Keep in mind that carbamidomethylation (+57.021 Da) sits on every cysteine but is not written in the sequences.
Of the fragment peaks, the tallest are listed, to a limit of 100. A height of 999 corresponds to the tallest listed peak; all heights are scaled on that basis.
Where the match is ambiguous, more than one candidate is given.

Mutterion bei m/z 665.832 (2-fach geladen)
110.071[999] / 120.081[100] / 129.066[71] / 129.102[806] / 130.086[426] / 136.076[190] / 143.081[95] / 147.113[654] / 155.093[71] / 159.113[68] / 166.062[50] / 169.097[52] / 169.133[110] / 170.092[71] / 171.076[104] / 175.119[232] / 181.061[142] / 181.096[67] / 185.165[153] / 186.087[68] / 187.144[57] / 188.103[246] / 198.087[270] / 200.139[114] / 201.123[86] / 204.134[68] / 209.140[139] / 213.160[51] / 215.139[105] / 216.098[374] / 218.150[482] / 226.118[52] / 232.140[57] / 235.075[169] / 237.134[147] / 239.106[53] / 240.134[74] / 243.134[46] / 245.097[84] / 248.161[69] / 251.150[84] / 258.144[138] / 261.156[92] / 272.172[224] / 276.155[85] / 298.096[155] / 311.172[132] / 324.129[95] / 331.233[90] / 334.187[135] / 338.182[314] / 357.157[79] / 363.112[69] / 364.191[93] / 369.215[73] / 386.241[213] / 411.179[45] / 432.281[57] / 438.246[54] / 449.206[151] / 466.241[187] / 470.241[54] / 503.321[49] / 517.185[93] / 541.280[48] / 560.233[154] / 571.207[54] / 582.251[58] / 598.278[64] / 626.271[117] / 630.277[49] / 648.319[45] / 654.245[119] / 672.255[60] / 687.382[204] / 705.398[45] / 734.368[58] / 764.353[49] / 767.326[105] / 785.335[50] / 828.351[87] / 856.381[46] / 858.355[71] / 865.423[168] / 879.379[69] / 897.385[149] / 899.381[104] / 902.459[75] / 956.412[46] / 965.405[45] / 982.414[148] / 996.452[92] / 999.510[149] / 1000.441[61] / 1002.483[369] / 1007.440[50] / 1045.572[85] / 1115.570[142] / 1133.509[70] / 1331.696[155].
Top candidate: NTIHCW[Oxidation]ATIAK [0.90]
Chemical formula: C58H91N17O17S; Theoretical neutral mass: 1329.6500 Da; Explained intensity: 52%; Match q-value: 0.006; Protein match: ADP/ATP translocase (LOC118279039, A0A2H1WC32); Taxon: Spodoptera frugiperda
Peak assignments:
- imm. H, 110.071
- y1-18, 129.102
- y1, 147.113
- y2, 218.150
- y1-17, 130.086
- b2, 216.098
- y8, 1002.483
- b2-18, 198.087
- a2, 188.103
- y6-18, 687.382
- b4, 466.241
- y7, 865.423
- int HC, 298.096
- b8-18, 982.414
- y9, 1115.570
- b3-18, 311.172
- b5, 626.271
- y2-18, 200.139
- int TI, 215.139
- b7, 899.381
- y3, 331.233
- b6, 828.351
- y2-17, 201.123
- int IH, 251.150
- int CW[Oxidation], 363.112
- a5, 598.278
- int TI-28, 187.144
- y4, 432.281
- a4, 438.246
- int HCW[Oxidation]A, 571.207
- y5, 503.321
- y6, 705.398
- int IHC, 411.179

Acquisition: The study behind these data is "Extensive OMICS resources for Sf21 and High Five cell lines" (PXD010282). Organisms in this study: Spodoptera frugiperda and Trichoplusia ni. Sample details: strain: Sf21; material: cells; extract: tryptic peptides, high pH reversed-phase prefractionated; method: MaxQuant Andromeda peak list, HCD FTMS. The proteins underwent trypsin digestion. Peaks come from MaxQuant's processed lists, in which most multiply charged fragments are given as 1+.